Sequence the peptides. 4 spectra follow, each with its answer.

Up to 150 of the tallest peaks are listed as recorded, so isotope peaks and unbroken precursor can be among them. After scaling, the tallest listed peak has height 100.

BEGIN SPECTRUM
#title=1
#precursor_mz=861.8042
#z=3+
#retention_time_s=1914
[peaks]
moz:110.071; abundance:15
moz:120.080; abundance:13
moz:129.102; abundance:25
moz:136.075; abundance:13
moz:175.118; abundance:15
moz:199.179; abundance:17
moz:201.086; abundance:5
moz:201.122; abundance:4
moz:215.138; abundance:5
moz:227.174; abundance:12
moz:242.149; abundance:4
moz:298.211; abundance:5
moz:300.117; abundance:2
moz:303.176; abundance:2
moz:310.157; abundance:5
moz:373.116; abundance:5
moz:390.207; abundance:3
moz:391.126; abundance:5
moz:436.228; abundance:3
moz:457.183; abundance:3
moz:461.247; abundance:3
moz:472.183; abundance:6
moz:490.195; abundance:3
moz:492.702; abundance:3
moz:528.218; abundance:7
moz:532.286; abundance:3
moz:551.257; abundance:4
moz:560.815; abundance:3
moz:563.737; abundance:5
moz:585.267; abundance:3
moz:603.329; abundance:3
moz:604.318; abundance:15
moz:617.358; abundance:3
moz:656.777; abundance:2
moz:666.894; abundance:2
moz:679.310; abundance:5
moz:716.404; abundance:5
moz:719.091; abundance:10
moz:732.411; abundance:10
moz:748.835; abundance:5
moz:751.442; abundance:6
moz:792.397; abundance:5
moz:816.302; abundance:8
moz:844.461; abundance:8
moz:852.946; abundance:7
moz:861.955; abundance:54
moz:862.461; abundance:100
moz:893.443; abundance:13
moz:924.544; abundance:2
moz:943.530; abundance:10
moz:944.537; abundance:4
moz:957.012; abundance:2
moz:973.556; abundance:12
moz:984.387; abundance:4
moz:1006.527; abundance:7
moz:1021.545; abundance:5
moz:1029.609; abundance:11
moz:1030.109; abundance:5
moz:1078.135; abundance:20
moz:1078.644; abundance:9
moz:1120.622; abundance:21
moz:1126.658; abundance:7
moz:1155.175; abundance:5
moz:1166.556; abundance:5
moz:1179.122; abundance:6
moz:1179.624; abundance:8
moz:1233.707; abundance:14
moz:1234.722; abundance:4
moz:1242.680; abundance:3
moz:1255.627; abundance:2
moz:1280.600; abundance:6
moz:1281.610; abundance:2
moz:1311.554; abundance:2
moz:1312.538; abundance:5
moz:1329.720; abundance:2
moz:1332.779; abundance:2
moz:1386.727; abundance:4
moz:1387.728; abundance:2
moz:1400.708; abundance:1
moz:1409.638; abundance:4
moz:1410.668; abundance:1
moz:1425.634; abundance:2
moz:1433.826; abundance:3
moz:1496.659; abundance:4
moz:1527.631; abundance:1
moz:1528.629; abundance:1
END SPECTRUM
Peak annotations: 461.247 = y3 +WQK; 532.286 = y4 +A; 943.530 = y8; 957.012 = y16++; 1021.545 = y17++ +E; 1179.122 = y20++ +TTI; 227.174 = b2 +IL; 129.102 = y1-H2O; 199.179 = a2; 944.537 = y8 M+1; 1179.624 = y20++ M+1
Possible sequences:
- ILTTIEDLDQKKNQALNIAWQK [90%]

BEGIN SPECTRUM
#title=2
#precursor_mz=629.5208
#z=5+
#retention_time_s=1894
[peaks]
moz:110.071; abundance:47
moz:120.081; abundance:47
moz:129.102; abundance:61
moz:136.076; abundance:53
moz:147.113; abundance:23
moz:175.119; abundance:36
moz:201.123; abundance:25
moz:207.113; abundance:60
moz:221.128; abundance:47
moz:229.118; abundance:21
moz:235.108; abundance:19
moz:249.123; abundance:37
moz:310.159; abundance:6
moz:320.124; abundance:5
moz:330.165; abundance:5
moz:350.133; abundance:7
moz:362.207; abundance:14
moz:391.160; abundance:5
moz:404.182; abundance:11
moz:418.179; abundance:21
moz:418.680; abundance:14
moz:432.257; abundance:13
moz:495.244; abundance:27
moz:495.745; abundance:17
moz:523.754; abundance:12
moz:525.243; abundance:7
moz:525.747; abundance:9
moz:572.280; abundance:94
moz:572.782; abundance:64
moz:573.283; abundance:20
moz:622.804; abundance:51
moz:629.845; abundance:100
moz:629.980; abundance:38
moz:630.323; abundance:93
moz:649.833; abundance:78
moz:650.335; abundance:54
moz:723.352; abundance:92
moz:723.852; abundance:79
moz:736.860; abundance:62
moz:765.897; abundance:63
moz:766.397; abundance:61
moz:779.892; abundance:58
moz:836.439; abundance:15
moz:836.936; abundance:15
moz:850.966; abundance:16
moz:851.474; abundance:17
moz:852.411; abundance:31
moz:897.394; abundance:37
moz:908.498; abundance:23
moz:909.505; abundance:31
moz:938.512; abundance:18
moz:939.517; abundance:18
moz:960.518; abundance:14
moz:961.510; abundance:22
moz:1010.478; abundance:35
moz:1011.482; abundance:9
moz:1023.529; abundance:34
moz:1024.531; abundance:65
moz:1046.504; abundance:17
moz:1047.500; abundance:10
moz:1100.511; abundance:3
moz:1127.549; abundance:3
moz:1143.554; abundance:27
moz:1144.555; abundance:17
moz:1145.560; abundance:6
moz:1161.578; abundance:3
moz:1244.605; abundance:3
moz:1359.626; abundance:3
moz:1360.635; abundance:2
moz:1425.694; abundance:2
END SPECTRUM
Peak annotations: 175.119 = y1 +R; 495.244 = y8++; 1046.504 = y9 +G; 523.754 = y9++; 1143.554 = y10 +P; 572.280 = y10++; 1244.605 = y11 +T; 622.804 = y11++; 1359.626 = y12 +D; 736.860 = y13++ +I; 649.833 = b11++; 723.352 = b12++ +M[+15.9949]; 779.892 = b13++ +L; 836.439 = b14++ +I; 1127.549 = b9-NH3; 201.123 = int ID-CO; 207.113 = int SF-CO; 229.118 = int ID; 235.108 = int SF; 330.165 = int IDT; 110.071 = immonium H; 120.081 = immonium F; 495.745 = y8++ M+1; 572.782 = y10++ M+1; 573.283 = y10++ M+2; 650.335 = b11++ M+1; 723.852 = b12++ M+1; 836.936 = b14++ M+1; 1047.500 = y9 M+1; 1144.555 = y10 M+1; 1145.560 = y10 M+2; 1360.635 = y12 M+1
Possible sequences:
- NFDRENVRIPGM[+15.9949]LIIDTPGHESFSNLR [90%]

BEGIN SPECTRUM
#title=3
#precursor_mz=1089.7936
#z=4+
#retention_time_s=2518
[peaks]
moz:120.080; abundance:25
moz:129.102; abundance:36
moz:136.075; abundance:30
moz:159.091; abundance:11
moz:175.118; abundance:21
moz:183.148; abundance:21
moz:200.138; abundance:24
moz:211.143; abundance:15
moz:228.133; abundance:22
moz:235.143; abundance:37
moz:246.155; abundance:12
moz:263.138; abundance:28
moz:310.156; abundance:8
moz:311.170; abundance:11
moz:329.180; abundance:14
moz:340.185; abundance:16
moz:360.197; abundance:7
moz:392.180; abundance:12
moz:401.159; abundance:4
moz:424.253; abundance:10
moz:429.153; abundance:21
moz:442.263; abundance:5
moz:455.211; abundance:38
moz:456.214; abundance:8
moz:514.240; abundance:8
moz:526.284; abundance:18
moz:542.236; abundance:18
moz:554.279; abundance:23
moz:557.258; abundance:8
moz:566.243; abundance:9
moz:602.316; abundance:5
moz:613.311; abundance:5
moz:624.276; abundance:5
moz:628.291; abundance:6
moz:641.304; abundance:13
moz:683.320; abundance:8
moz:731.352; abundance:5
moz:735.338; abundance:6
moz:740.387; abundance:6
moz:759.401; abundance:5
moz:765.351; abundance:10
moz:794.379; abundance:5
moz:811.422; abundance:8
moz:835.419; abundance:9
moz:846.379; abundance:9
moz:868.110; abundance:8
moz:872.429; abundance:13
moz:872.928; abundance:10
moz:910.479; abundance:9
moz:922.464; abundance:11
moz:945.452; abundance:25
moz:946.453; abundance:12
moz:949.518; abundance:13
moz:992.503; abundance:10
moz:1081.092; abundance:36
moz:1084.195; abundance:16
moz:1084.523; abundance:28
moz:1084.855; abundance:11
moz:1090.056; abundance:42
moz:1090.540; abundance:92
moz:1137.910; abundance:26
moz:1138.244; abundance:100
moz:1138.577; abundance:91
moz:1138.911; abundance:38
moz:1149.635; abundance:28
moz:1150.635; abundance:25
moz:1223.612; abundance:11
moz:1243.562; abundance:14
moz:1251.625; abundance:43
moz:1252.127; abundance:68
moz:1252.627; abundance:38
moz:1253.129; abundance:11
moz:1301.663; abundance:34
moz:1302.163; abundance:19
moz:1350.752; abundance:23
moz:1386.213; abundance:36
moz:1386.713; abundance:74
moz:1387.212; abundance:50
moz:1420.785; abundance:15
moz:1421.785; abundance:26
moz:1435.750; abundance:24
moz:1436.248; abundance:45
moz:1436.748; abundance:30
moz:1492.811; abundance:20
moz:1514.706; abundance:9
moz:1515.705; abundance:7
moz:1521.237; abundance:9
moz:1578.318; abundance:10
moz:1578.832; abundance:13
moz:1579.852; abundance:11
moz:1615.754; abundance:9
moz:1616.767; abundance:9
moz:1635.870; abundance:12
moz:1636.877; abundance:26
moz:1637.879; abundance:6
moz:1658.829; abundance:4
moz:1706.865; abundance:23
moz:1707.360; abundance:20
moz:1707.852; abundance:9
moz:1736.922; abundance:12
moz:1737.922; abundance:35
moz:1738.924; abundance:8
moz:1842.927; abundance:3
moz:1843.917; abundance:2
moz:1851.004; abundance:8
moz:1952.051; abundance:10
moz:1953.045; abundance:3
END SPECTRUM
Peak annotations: 175.118 = y1 +R; 557.258 = y4 +HNM; 628.291 = y5 +A; 765.351 = y6 +H; 1243.562 = y10; 1514.706 = y13 +GTI; 1615.754 = y14 +T; 872.429 = y15++ +K; 1842.927 = y16 +V; 1251.625 = y22++; 1386.213 = y25++ +GLV; 1435.750 = y26++ +V; 1137.910 = y31+++; 263.138 = b2 +YV; 392.180 = b3 +E; 602.316 = b5 +PI; 731.352 = b6 +E; 846.379 = b7 +D; 945.452 = b8 +V; 235.143 = a2; 340.185 = int EPI; 429.153 = int PC[+57.0215]GN; 455.211 = int PIED; 542.236 = int PC[+57.0215]GNI; 554.279 = int PIEDV; 641.304 = int PC[+57.0215]GNIV; 120.080 = immonium F; 136.075 = immonium Y; 456.214 = int PIED M+1; 872.928 = y15++ M+1; 946.453 = b8 M+1; 1138.244 = y31+++ M+1; 1138.577 = y31+++ M+2; 1138.911 = y31+++ M+3; 1252.127 = y22++ M+1; 1252.627 = y22++ M+2; 1253.129 = y22++ M+3; 1386.713 = y25++ M+1; 1387.212 = y25++ M+2; 1436.248 = y26++ M+1; 1436.748 = y26++ M+2; 1515.705 = y13 M+1; 1616.767 = y14 M+1; 1843.917 = y16 M+1
Possible sequences:
- YVEPIEDVPC[+57.0215]GNIVGLVGVDQFLVKTGTITTFEHAHNMR [90%]

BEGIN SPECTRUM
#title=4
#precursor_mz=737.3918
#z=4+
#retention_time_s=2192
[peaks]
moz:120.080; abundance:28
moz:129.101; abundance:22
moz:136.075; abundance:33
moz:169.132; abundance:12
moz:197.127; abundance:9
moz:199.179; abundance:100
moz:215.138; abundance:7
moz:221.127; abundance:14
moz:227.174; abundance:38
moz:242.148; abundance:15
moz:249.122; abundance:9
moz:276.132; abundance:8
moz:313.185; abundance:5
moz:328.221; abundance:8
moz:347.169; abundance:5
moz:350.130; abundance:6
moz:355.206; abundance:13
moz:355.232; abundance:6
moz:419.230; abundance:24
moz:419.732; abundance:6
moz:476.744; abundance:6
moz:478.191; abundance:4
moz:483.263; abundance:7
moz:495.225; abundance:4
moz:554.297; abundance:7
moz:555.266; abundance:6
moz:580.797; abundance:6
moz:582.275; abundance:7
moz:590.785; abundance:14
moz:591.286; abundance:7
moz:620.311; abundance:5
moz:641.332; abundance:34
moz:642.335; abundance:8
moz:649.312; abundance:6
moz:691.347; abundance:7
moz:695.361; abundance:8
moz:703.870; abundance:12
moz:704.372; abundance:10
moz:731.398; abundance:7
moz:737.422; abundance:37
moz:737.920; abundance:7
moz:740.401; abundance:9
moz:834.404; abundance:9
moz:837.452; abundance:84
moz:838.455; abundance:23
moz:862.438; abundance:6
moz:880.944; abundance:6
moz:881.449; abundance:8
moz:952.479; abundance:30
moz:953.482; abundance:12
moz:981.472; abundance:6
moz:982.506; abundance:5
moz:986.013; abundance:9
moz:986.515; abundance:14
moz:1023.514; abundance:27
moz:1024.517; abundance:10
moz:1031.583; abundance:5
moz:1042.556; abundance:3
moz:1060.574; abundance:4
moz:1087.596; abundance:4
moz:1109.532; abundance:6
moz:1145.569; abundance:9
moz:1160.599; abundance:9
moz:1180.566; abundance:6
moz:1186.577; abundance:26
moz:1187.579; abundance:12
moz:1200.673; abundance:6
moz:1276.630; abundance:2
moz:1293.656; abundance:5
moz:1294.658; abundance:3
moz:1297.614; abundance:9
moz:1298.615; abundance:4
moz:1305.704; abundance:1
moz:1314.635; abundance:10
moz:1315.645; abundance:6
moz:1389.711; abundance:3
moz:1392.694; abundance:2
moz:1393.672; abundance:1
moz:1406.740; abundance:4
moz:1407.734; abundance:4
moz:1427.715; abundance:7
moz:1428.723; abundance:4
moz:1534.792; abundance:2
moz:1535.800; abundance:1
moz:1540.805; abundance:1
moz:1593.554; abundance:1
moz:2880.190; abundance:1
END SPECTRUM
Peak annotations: 355.206 = y3 +HAK; 483.263 = y4 +Q; 554.297 = y5 +A; 641.332 = y6 +S; 740.401 = y7 +V; 837.452 = y8 +P; 419.230 = y8++; 952.479 = y9 +D; 476.744 = y9++; 1023.514 = y10 +A; 1186.577 = y11 +Y; 1314.635 = y12 +Q; 1427.715 = y13 +L; 1540.805 = y14 +L; 227.174 = b2 +II; 328.221 = b3 +T; 1060.574 = b9; 1406.740 = b12 +FQA; 703.870 = b12++; 129.101 = y1-H2O; 1297.614 = y12-NH3; 649.312 = y12-NH3++; 1042.556 = b9-H2O; 1389.711 = b12-NH3; 695.361 = b12-NH3++; 199.179 = a2; 169.132 = int PV-CO; 197.127 = int PV; 215.138 = int IT; 221.127 = int TF-CO; 242.148 = int LQ; 249.122 = int TF; 276.132 = int QF; 313.185 = int QAL; 347.169 = int FQA; 350.130 = int YAD; 355.232 = int LLQ; 478.191 = int QYAD; 620.311 = int PVSAQH; 120.080 = immonium F; 136.075 = immonium Y; 419.732 = y8++ M+1; 642.335 = y6 M+1; 704.372 = b12++ M+1; 838.455 = y8 M+1; 953.482 = y9 M+1; 1024.517 = y10 M+1; 1187.579 = y11 M+1; 1298.615 = y12-NH3 M+1; 1315.645 = y12 M+1; 1407.734 = b12 M+1; 1428.723 = y13 M+1
Possible sequences:
- IITFTKNNQFQALLQYADPVSAQHAK [99%]

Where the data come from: Origin (species): Homo sapiens. The study asks how cells balance plasma membrane budding and late endosome fusion in extracellular vesicle release, following up a CRISPRa screen that identified MARCKSL1 as a regulator of CD63 surface display. These runs are gel bands from TurboID proximity biotinylation pull-downs used to find MARCKSL1 interaction partners in human cells. TurboID streptavidin pull-down gel bands; reduction, alkylation, in-gel trypsin digestion. Proteins were proteolysed with trypsin. Note that fragmentation was by HCD.